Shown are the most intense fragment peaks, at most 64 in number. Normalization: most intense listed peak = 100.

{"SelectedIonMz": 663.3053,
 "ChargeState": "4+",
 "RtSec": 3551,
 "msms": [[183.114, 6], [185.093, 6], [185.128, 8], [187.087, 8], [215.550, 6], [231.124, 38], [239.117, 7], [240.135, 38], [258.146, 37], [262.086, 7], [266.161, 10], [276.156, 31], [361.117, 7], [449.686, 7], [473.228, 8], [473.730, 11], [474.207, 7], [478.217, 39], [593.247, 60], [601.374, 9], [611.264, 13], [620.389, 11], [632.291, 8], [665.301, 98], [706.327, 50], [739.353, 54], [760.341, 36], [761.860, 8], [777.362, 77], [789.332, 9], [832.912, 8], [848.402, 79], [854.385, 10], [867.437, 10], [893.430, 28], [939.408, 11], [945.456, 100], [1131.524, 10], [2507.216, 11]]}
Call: KHC(+57.02)EALKDFC(+57.02)TEWPAALDSDEK (prob. 0.99)
Chemical formula: C114H172N30O39S2
Calculated mass: 2649.1839 Da
Precursor mass error: +3.1 ppm
Explained intensity: 68%
Organism: Homo sapiens
Precursor neutral mass: 2649.192 Da
Fragment ions:
y9+ 945.456
y8+ 848.402
y7+ 777.362
y5+ 593.247
b6+ 739.353
y6+ 706.327
y4+ 478.217
int PAA 240.135
y2-H2O+ 258.146
b12++ 760.341
y2+ 276.156
y10+ 1131.524
b2+ 266.161
b7+ 867.437
y9++ 473.228
y3-H2O++ 187.087
int AL 185.128
int C(+57.02)T 262.086
int C(+57.02)EA 361.117

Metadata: The sample comes from Homo sapiens. The sample: material: cultured colon cancer cells; method: Q Exactive LC-MS/MS. The protease used was trypsin. Fragment ions were generated by HCD.